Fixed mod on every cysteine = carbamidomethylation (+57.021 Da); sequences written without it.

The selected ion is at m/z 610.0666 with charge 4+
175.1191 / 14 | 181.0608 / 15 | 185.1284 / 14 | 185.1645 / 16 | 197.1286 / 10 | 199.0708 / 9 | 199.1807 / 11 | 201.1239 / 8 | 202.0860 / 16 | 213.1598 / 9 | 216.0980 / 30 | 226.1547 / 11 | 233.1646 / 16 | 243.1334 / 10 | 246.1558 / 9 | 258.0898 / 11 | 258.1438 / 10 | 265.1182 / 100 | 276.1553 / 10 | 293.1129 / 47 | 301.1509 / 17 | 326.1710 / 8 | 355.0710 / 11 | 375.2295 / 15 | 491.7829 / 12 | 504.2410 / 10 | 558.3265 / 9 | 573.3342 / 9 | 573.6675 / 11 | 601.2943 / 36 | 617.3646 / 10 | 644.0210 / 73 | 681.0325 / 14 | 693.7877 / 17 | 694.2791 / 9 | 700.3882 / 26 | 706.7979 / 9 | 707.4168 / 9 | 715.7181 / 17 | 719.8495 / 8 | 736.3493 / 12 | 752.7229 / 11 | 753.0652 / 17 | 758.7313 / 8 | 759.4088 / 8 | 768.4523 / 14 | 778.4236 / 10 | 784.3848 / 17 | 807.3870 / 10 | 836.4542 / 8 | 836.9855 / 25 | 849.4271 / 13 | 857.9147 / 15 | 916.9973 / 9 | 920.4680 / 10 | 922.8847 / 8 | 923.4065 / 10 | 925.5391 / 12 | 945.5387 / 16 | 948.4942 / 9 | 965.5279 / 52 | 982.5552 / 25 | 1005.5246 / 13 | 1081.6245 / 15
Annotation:
- int. IV-CO, 185.16
- int. IV, 213.16
- int. SQ, 216.10
- int. PK, 226.15
- int. EL, 243.13
- int. PC, 258.09
- y2-H2O, 258.14
- a2, 265.12
- y2, 276.16
- b2, 293.11
- int. PLD, 326.17
- y9++, 491.78
- y15+++, 558.33
- y17+++, 644.02
- y6, 700.39
- y19+++, 715.72
- int. PCHVEL, 736.35
- y20+++, 758.73
- y14++, 768.45
- y15++, 836.99
- y16++, 917.00
- y8, 925.54
- y17++, 965.53
- y9, 982.56
- y10, 1081.62
Top hit: YESQPCHVELIVGPKPLDVEK, 99%
Elemental formula: C109H173N27O34S | Error: +0.6 ppm | Share of listed intensity explained: 54% | Bond coverage: 11 of 20 | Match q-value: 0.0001 | Protein match: Ribosomal protein L17 (GL50803_0098056, A8BE76) | Observed mass: 2436.237 Da | Order not shown by the fragments: S3-Q4, V8-I11, P14-K15, P16-V19, E20-K21

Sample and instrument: The biological source of the sample is Giardia lamblia ATCC 50803. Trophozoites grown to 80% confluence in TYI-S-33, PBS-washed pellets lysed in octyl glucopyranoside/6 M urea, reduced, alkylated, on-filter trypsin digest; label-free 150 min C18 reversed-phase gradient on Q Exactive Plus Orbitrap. Conditions of this sample: material: trophozoite cells; medium: TYI-S-33; strain: WB-C6; genotype: parental, metronidazole sensitive. Protease used: trypsin. Instrument = Q Exactive Plus; fragmentation = HCD.